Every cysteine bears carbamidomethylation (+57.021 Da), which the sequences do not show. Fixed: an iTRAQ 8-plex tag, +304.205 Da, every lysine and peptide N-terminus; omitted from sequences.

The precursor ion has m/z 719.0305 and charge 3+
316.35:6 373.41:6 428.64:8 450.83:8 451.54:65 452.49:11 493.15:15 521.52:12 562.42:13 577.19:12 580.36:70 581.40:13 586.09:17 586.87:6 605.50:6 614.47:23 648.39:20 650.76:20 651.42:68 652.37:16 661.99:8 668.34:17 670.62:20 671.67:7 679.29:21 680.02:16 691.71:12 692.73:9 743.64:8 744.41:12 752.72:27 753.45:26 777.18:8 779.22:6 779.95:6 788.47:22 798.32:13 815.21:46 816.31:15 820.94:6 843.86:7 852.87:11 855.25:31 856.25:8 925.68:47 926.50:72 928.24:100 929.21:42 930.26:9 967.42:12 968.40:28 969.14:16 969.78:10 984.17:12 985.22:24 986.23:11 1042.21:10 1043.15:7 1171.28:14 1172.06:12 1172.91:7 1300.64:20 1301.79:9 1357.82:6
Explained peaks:
- 451.54: y1+
- 580.36: y2+
- 651.42: y3+
- 798.32: y4+
- 855.25: y5+
- 614.47: y9++
- 744.41: y11++
- 668.34: b3+
- 815.21: b4+
- 928.24: b5+
- 1300.64: b9+
- 650.76: b9++
- 1357.82: b10+
- 679.29: b10++
- 752.72: b11++
- 788.47: b12++
- 852.87: b13++
- 562.42: y2-H2O+
- 605.50: y9-H2O++
- 661.99: y10-H2O++
- 779.22: b12-H2O++
- 843.86: b13-H2O++
- 586.09: y8++ or b8++
- 967.42: y6-NH3+ or b6-H2O+
- 452.49: y1+ isotope
- 581.40: y2+ isotope
- 652.37: y3+ isotope
- 816.31: b4+ isotope
- 856.25: y5+ isotope
- 929.21: b5+ isotope
- 1301.79: b9+ isotope
Peptide: TDFFIGGEEGM[Oxidation]AEK (secure)
Precursor error: -3.1 ppm; Intensity explained: 61%; Cleavages seen: 8 of 13; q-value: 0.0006; Protein match: Nuclear migration protein nudC (Nudc, Q63525); Protein positions: 40-53; Neutral mass: 2154.070 Da; Residues whose order the peaks leave open: T1-F3, G6-E9

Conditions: The material is from Rattus rattus. The sample: material: INS-1E insulinoma cells; strain: INS-1E. Enzyme: trypsin. Fragment spectra were generated by CID and measured on LTQ Orbitrap Velos. Fragments were measured at unit resolution, so match them within 0.5 m/z.